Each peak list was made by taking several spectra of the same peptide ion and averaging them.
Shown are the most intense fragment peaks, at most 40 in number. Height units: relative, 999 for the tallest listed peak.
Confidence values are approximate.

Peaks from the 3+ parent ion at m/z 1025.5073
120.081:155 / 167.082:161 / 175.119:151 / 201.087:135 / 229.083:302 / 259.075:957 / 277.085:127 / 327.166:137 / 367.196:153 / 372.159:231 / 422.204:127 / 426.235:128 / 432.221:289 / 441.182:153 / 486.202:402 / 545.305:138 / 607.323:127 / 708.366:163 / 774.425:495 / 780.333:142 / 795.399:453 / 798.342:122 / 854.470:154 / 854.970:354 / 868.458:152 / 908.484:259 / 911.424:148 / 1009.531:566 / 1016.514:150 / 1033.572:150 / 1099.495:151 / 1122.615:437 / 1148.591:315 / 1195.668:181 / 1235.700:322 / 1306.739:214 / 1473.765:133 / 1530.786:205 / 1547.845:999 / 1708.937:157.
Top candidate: QFHQLGC[Carbamidomethyl]EVFGLQGPDIDAELIM[Oxidation]LTAR - 90%
Modifications: carbamidomethylation on C7 and oxidation on M23
Formula: C135H212N36O42S2
Calculated monoisotopic mass: 3073.5001 Da
Protein match: Histidine--tRNA ligase (hisS, P60906)
Organism: Escherichia coli
What each peak is: 120.081 (Imm-F); 175.119 (y1); 607.323 (y5); 1033.572 (y9); 1099.495 (b9); 1148.591 (y10); 1473.765 (y13); 1530.786 (y14)

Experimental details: The sample analysed here came from Escherichia coli. Fragmentation technique: HCD.